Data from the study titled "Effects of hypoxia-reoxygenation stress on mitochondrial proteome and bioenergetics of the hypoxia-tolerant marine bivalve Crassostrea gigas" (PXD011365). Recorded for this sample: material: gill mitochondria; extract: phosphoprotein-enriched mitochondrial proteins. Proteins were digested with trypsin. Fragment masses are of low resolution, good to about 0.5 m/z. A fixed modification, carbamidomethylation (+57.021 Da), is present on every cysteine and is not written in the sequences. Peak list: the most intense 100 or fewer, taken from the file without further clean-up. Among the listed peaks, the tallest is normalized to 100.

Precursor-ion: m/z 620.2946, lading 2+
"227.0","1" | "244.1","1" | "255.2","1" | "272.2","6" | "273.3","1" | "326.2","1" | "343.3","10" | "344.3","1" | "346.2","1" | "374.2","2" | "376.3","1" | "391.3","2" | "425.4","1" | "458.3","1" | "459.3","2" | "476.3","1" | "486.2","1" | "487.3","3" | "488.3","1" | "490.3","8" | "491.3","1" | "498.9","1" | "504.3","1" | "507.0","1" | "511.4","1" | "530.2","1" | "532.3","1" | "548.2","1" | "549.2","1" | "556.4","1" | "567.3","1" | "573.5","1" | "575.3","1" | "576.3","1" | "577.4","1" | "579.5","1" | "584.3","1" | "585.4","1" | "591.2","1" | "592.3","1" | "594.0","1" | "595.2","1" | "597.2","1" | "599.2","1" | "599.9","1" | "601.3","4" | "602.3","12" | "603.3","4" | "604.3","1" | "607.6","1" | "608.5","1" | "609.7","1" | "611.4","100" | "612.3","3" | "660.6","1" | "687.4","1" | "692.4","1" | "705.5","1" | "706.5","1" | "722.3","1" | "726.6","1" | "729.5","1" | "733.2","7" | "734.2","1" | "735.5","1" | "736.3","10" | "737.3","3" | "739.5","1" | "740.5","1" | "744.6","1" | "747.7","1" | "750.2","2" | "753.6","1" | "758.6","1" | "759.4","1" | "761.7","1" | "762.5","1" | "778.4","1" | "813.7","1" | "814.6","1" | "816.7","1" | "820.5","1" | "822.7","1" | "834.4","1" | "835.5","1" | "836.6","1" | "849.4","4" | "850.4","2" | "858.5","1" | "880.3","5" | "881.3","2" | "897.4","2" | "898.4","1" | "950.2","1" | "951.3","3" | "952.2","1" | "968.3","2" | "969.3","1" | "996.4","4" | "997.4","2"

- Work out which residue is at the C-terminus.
  R = arginine.

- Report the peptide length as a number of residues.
  Peptide length = 10 residues.

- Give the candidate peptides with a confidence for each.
  QDFLDMFAPR
Reliability: 99%

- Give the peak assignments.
  y2 +PR 272.2 | y3 +A 343.3 | y4 +F 490.3 | y6 +DM 736.3 | y7 +L 849.4 | y8 +F 996.4 | b8 968.3 | b4-NH3 487.3 | b5-H2O 601.3 | b5-NH3 602.3 | b6-NH3 733.2 | b7-NH3 880.3 | b8-NH3 951.3 | precursor-H2O^2 611.4 | b4-NH3 M+1 488.3 | y4 M+1 491.3 | b6-NH3 M+1 734.2 | y6 M+1 737.3 | y7 M+1 850.4 | b7-NH3 M+1 881.3 | b8-NH3 M+1 952.2 | b8 M+1 969.3 | y8 M+1 997.4

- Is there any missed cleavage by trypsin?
  The peptide contains none.

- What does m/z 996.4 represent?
  The ion y8 gives the peak at m/z 996.4; it corresponds to the last 8 residues (FLDMFAPR), charge 1+.